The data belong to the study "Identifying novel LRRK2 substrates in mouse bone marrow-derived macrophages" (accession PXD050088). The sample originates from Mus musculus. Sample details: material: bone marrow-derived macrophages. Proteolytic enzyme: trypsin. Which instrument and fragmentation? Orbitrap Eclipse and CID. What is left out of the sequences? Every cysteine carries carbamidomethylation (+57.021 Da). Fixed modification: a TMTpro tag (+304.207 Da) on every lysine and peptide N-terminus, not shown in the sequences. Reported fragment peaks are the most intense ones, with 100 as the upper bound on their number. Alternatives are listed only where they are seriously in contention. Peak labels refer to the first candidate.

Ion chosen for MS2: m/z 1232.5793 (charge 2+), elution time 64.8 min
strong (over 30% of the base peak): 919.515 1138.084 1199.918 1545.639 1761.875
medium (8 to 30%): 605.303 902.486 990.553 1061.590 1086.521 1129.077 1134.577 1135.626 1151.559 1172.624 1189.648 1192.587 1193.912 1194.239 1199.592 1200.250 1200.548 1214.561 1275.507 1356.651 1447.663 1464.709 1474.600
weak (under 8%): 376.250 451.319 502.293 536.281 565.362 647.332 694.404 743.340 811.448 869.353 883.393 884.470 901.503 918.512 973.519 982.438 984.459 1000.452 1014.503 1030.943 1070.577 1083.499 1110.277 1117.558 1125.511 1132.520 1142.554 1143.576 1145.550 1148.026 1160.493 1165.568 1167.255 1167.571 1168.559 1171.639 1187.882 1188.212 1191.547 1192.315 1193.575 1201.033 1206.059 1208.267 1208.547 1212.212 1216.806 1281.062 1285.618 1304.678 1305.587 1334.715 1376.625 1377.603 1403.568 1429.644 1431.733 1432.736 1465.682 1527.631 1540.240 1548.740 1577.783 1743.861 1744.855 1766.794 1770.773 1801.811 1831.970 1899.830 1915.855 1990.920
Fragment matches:
y1 +K 451.32
y2 +N 565.36
y3 +E 694.40
y5 +PQ 919.52
y6 +A 990.55
y7 +A 1061.59
y8 +Q 1189.65
y9 +D 1304.68
y10 +C 1464.71
y11 +L 1577.78
y13 +PS 1761.88
b1 +A 376.25
b2 +C 536.28
b6 1000.45
b8 +CD 1275.51
b9 +Q 1403.57
b10 +A 1474.60
b11 +A 1545.64
y5-H2O 901.50
y6-NH3 973.52
y8-H2O 1171.64
y8-NH3 1172.62
y13-H2O 1743.86
y13-NH3 1744.86
y15-H3PO4 1990.92
b3-H3PO4 605.30
b5-H2O 869.35
b6-H2O 982.44
b9-H3PO4 1305.59
b10-H3PO4 1376.63
b11-H3PO4 1447.66
b11-H2O 1527.63
b14-H3PO4 1801.81
b15-H3PO4 1915.86
Candidates, best first:
* ACS[Phospho]PSLCDQAAPQENK (99%)
Elemental formula: C86[13C]14H165N24[15N]4O37PS2; Monoisotopic mass: 2463.1421 Da; Explained intensity: 50%